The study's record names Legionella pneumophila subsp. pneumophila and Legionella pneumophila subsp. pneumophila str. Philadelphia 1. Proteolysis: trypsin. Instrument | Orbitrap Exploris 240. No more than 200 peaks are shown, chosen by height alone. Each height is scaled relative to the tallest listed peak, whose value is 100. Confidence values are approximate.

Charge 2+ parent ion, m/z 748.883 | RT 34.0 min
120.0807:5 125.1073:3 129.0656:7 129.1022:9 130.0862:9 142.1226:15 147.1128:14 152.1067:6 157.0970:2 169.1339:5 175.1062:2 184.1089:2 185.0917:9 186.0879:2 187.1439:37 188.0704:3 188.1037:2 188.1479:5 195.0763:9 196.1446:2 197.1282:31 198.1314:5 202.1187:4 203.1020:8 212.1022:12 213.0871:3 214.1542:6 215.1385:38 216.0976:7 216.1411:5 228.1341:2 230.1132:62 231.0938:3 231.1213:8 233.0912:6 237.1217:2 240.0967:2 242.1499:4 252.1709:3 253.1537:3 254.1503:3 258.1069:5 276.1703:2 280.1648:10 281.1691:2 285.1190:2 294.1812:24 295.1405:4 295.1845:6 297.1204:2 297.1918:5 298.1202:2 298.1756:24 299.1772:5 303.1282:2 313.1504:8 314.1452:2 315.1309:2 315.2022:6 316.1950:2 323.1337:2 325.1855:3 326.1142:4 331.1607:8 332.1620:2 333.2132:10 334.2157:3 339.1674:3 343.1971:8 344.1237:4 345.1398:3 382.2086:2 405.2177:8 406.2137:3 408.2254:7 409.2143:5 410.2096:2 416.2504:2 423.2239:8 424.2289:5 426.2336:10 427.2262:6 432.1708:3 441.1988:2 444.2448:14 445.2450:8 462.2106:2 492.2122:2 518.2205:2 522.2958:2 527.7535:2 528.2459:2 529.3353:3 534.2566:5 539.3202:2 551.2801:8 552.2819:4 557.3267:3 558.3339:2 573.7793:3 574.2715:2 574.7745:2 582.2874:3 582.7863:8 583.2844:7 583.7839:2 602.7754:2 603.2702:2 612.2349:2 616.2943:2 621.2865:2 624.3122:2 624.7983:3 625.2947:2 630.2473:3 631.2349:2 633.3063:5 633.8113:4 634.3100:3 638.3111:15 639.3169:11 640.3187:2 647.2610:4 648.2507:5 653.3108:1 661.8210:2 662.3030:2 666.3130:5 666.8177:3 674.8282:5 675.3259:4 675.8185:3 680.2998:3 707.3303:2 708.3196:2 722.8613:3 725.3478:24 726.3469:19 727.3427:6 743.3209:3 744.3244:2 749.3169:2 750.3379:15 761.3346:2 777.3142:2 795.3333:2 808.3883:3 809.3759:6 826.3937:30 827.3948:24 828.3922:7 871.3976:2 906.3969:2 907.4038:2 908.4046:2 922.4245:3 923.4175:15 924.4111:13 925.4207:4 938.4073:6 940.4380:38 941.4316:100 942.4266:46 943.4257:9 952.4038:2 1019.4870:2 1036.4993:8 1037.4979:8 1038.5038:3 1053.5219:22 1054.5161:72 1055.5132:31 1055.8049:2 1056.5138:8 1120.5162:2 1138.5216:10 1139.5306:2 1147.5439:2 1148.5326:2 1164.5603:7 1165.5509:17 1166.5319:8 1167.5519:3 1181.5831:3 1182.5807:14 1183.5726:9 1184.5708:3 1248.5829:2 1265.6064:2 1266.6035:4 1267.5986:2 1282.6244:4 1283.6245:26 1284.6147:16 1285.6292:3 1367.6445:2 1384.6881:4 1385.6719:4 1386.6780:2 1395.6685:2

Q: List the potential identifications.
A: LTTQINTSSQEFK [99%]

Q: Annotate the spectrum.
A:
F immonium 120.0807
y(1)-H2O+ 129.1022
y(1)-NH3+ 130.0862
y(1)+ 147.1128
int TT-CO 175.1062
int TT-H2O 185.0917
a(2)+ 187.1439
int NT-CO 188.1037
a(2)+ isotope 188.1479
b(2)-H2O+ 197.1282
b(2)-H2O+ isotope 198.1314
int TQ-CO 202.1187
int TT 203.1020
int TQ-H2O 212.1022
int QI-CO 214.1542
b(2)+ 215.1385
int NT 216.0976
b(2)+ isotope 216.1411
int IN 228.1341
int TQ 230.1132
int QE-H2O 240.0967
int QI 242.1499
int QE 258.1069
y(2)-H2O+ 276.1703
int NTS-H2O 285.1190
y(2)+ 294.1812
y(2)+ isotope 295.1845
b(3)-H2O+ 298.1756
b(3)-H2O+ isotope 299.1772
int NTS 303.1282
int TTQ-H2O 313.1504
int TQI-H2O 325.1855
int TTQ 331.1607
int TTQ isotope 332.1620
int TQI 343.1971
int SQE 345.1398
y(3)-H2O+ 405.2177
a(4)+ 416.2504
y(3)+ 423.2239
y(3)+ isotope 424.2289
b(4)-H2O+ 426.2336
int SSQE 432.1708
b(4)+ 444.2448
b(4)+ isotope 445.2450
y(8)-NH3++ 462.2106
int SQEF 492.2122
a(5)+ 529.3353
y(4)-NH3+ 534.2566
b(5)-H2O+ 539.3202
y(4)+ 551.2801
y(4)+ isotope 552.2819
b(5)+ 557.3267
b(5)+ isotope 558.3339
y(10)-H2O++ 582.2874
y(10)-NH3++ 582.7863
y(10)-NH3++ isotope 583.2844
y(10)-NH3++ 2nd isotope 583.7839
y(5)-NH3+ 621.2865
y(11)-NH3++ 633.3063
y(11)-NH3++ isotope 633.8113
y(11)-NH3++ 2nd isotope 634.3100
y(5)+ 638.3111
y(5)+ isotope 639.3169
y(5)+ 2nd isotope 640.3187
y(6)-H2O+ 707.3303
y(6)-NH3+ 708.3196
y(6)+ 725.3478
y(6)+ isotope 726.3469
y(7)-H2O+ 808.3883
y(7)-NH3+ 809.3759
y(7)+ 826.3937
y(7)+ isotope 827.3948
y(7)+ 2nd isotope 828.3922
y(8)-H2O+ 922.4245
y(8)-NH3+ 923.4175
y(8)+ 940.4380
y(9)-NH3+ 1036.4993
y(9)-NH3+ isotope 1037.4979
y(9)-NH3+ 2nd isotope 1038.5038
y(9)+ 1053.5219
y(10)-NH3+ 1164.5603
y(10)+ 1181.5831
y(11)-NH3+ 1265.6064
y(11)+ 1282.6244

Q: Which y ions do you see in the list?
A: y1, y2, y3, y4, y5, y6, y7, y8, y9, y10 and y11.